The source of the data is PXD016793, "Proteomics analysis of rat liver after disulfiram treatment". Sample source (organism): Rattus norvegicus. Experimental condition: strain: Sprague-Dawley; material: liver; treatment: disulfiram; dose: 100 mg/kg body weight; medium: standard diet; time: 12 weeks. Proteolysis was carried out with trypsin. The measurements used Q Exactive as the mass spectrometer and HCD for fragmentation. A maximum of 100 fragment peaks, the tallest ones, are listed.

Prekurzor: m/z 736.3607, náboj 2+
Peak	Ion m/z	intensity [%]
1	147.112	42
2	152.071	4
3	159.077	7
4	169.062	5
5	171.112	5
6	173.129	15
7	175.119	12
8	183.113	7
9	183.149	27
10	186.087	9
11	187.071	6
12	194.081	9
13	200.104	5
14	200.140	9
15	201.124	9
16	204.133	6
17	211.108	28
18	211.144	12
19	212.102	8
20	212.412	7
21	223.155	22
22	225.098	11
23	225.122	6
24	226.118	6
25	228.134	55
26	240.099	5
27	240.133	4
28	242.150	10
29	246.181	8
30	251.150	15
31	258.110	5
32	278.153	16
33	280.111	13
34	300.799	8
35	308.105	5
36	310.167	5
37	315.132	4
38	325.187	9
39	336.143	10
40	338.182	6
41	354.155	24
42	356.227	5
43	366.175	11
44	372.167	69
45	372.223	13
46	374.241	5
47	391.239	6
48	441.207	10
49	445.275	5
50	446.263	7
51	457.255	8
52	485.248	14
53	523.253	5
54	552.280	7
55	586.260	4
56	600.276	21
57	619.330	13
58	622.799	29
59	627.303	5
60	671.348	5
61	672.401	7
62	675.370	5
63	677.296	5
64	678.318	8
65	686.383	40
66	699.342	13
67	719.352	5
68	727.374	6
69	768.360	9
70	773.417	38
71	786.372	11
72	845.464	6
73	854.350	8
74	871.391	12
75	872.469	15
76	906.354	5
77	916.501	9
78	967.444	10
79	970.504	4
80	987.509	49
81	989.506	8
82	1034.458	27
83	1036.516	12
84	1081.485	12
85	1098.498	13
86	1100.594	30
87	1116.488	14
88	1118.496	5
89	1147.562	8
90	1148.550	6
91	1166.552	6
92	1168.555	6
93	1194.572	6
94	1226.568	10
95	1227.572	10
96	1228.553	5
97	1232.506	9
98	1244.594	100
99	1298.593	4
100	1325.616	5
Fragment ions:
y1 +K 147.11
y2 +M 278.15
y3 +I 391.24
y8 871.39
y9 +Y 1034.46
y11 +PI 1244.59
y11++ 622.80
b2 +VQ 228.13
b3 +P 325.19
b10 1081.49
b11 +I 1194.57
b12 +M 1325.62
y11-H2O 1226.57
y11-NH3 1227.57
y12-NH3++ 678.32
b2-NH3 211.11
a2 200.14
Candidate sequences:
  VQPIYGGTNEIMK, carrying a sodium ion in place of a proton (+21.982 Da) at an undetermined site (0.90)